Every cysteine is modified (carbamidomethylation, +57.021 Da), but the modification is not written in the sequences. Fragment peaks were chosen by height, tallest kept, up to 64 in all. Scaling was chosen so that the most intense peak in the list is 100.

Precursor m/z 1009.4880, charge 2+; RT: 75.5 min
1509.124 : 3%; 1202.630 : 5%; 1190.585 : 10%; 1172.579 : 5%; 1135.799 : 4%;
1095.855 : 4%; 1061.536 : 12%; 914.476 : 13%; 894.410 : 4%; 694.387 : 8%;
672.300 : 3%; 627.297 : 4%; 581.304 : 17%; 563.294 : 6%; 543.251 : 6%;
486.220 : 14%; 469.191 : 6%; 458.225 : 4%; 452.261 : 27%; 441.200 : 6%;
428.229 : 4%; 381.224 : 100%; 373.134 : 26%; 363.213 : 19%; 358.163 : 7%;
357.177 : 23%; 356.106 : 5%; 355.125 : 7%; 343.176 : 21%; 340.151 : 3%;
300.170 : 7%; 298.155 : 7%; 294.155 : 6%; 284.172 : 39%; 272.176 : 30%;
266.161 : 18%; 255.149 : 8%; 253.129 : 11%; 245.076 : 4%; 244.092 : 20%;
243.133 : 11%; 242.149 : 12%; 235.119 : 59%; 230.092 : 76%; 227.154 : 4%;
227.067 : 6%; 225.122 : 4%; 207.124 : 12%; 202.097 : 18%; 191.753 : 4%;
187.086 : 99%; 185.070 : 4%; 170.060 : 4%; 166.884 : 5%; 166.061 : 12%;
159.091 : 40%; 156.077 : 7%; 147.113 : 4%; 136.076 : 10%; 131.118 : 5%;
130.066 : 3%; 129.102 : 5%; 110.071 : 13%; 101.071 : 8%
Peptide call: [Carbamyl]-WIQDEIEFGYIEAPHK
Assignment confidence: 0.99
Modifications: carbamylation on the N-terminus; Calculated mass: 2016.9581 Da; Precursor error: +1.6 ppm; Cleavages seen: 11 of 15; Measured neutral mass: 2016.961 Da; Order not fixed by the main ion series: Q3-I6, G9-Y10
Annotation:
imm Q 101.07
imm H 110.07
y1-H2O 129.10
imm Y 136.08
y1 147.11
imm W 159.09
a1 202.10
internal PH-CO 207.12
internal EI-H2O 225.12
internal DE-H2O 227.07
b1 230.09
internal PH 235.12
internal IQ 242.15
internal EI 243.13
internal QD 244.09
internal DE 245.08
y2-H2O 266.16
y2 284.17
internal DEI-H2O 340.15
b2 343.18
internal QDE-H2O 355.13
internal IQD 357.18
internal DEI 358.16
y3-H2O 363.21
internal QDE 373.13
y3 381.22
y4 452.26
internal IQDE 486.22
y5-H2O 563.29
y5 581.30
y6 694.39
y8 914.48
y9 1061.54
y10-H2O 1172.58
y10 1190.59

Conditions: The sample comes from Homo sapiens. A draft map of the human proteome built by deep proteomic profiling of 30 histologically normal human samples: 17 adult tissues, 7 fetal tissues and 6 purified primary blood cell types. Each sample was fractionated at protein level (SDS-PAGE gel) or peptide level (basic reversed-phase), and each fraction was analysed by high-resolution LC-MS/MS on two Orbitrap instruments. Peptides were generated by digestion with trypsin. Acquired with HCD fragmentation.